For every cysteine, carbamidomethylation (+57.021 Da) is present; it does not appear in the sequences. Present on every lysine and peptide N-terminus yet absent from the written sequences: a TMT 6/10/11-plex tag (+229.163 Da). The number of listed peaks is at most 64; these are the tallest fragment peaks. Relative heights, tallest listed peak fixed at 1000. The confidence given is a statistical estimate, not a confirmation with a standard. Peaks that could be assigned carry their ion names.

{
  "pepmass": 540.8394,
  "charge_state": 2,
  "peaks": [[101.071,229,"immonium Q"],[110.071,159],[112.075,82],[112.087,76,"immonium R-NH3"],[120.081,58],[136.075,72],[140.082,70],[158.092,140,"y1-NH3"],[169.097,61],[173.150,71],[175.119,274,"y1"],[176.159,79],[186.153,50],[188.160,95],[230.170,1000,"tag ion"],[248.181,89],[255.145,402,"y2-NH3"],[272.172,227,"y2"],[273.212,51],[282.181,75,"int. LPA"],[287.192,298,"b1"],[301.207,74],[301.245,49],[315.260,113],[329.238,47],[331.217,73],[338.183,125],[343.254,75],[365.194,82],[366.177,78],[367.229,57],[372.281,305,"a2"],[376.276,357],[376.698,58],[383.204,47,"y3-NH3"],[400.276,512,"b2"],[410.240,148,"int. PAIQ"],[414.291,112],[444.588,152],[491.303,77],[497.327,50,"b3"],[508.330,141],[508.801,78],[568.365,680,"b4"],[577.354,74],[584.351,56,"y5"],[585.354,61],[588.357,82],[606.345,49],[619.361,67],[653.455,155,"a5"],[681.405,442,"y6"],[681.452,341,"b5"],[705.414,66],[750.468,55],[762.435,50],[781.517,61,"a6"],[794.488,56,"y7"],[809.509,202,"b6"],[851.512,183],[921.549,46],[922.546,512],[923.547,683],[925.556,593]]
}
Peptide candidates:
1) GLPAIQPR - almost certain, 99%
Modifications: only the fixed ones; Bonds covered: 7 of 7; Protein match: Pyridoxal phosphate homeostasis protein (Plpbp, A0ABK0LN13); Protein positions: 34-41; Species: Rattus norvegicus

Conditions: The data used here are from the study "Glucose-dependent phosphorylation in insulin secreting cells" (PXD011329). Origin (species): Rattus norvegicus. Sample details: strain: INS-1E; material: cell lysate; medium: Krebs-Ringer bicarbonate HEPES buffer; multiplexed conditions: high glucose 16.7 mM and low glucose 2.5 mM at 5, 30 and 60 min. Enzyme used for proteolysis: trypsin. Recorded on LTQ Orbitrap Elite.